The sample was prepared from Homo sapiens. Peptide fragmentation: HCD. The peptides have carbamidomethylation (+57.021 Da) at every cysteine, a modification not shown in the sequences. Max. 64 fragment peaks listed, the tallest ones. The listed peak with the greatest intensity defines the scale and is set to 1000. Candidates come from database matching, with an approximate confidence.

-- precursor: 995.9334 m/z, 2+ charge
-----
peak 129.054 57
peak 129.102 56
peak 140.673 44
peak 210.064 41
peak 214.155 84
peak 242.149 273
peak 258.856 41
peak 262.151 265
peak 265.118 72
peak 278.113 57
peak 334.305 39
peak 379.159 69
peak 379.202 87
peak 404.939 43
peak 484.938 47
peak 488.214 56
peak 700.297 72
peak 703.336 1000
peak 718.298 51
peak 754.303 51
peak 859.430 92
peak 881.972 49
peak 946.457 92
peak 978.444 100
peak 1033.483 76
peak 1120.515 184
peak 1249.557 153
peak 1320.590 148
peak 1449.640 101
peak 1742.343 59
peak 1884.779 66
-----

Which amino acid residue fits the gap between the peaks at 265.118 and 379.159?
It works out to 114.041, which fits asparagine (N) (residue mass 114.043).

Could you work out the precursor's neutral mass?
Result 1989.852 Da; calc: (m/z − 1.00728) × 2.

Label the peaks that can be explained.
y2 262.151; y7 703.336; y9 859.430; y10 946.457; y11 1033.483; y12 1120.515; y13 1249.557; y14 1320.590; y15 1449.640; b2 265.118; b3 379.159; internal YN 278.113

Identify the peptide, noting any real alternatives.
TYNYEAESSSGVPGTADSR, 0.99